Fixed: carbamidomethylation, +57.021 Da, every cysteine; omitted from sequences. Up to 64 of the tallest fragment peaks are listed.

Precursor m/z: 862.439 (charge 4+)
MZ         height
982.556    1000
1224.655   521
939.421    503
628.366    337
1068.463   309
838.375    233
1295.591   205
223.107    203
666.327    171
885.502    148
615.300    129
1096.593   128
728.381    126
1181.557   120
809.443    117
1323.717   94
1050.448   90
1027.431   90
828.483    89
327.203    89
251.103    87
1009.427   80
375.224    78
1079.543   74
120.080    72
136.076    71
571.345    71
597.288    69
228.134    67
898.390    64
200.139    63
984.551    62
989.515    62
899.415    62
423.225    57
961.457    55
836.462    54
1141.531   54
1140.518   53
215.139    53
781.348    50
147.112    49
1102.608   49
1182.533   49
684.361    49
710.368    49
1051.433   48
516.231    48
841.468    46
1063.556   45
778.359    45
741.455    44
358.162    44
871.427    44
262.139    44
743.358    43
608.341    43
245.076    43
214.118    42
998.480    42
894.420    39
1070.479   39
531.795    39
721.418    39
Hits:
1. SYFGTDNIELATQDEIVNLVGANPGSLGPVIDK, 0.99
Elemental formula: C152H240N38O53 | Calculated monoisotopic mass: 3445.7253 Da | Backbone bonds with an ion: 16 of 32 | Protein match: Proline--tRNA ligase (proS, Q99UK9) | Position in protein: 307-339 | Taxon: Staphylococcus aureus
What each peak is:
120.080: F immonium
136.076: Y immonium
147.112: y1
200.139: int(NI-CO)
214.118: int(VN)
223.107: a2
228.134: int(NI)
245.076: int(DE)
251.103: b2
262.139: y2
327.203: int(IVN)
358.162: int(DEI)
375.224: y3
571.345: y5
628.366: y6
741.455: y7
828.483: y8
885.502: y9
898.390: b8
982.556: y10
1009.427: b9-H2O
1027.431: b9
1096.593: y11
1140.518: b10
1141.531: b10 isotope
1224.655: y13
1295.591: b12-NH3
1323.717: y14

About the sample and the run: The sample derives from Staphylococcus aureus. The peptides come from proteins digested with trypsin. What were the spectra measured on? Orbitrap Fusion Lumos.